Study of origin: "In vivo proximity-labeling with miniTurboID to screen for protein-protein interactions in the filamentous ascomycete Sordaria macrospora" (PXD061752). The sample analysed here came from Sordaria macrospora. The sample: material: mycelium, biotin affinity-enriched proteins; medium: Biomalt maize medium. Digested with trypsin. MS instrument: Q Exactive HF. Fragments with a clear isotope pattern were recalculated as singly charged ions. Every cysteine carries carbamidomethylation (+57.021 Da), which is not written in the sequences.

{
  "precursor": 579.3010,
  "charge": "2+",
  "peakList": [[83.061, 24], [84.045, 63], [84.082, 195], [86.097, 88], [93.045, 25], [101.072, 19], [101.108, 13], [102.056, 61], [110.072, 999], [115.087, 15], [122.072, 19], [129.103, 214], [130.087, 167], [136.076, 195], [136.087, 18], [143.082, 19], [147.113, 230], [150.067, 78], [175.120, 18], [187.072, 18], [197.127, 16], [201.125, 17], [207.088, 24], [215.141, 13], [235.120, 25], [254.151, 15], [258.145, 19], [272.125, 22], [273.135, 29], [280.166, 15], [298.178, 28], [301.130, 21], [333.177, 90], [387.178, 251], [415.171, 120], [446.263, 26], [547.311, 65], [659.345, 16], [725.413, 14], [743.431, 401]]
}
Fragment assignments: 147.113 is y1 +K, 333.177 is y3 +GE, 446.263 is y4 +I, 547.311 is y5 +T, 743.431 is y7 +PV, 415.171 is b4, 129.103 is y1-18, 130.087 is y1-17, 258.145 is y2-18, 725.413 is y7-18, 387.178 is a4, 187.072 is int. GE, 197.127 is int. PV, 201.125 is int. VT, 215.141 is int. TI, 235.120 is int. HP, 273.135 is int. YH-28, 280.166 is int. PVT-18, 298.178 is int. PVT, 301.130 is int. YH, 84.045 is Imm-E-18, 84.082 is Imm-K-17, 86.097 is Imm-L/I, 101.108 is Imm-K, 102.056 is Imm-E, 110.072 is Imm-H, 136.076 is Imm-Y
Interpretation: GGYHPVTIGEK
Reliability: very strong
Precursor error: -0.2 ppm; Bonds covered: 5 of 10; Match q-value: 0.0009; Protein match: non-specific serine/threonine protein kinase (SMACR_01589, A0A8S8ZWW1); Position in protein: 31-41; Protein's organism: Sordaria macrospora